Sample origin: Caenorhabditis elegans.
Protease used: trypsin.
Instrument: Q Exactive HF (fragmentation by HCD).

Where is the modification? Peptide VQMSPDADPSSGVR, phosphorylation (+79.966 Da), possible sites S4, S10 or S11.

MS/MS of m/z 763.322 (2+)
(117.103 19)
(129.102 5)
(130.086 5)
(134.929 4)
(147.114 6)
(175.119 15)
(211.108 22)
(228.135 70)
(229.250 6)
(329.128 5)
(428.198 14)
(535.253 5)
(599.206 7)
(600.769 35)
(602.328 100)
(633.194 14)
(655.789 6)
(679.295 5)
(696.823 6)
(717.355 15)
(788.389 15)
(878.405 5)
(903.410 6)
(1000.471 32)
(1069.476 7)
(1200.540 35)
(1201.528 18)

The observation of y6 at 602.328, y7 at 717.355 and y10 at 1000.471 is consistent with S4 and inconsistent with S10. The ions y6 at 602.328, y7 at 717.355 and y10 at 1000.471 fit S4 and not S11. The residue carrying it is S4: VQMS(+79.97)PDADPSSGVR.

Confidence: 99%
Fragment assignments: y1 (175.119), b2-NH3 (211.108), b2 (228.135), b4-H3PO4 (428.198), y11-H3PO4 2+ (535.253), y12-H3PO4 2+ (600.769), y6 (602.328), y7 (717.355), y8 (788.389), y9 (903.410), y10 (1000.471), y12-H3PO4 (1200.540)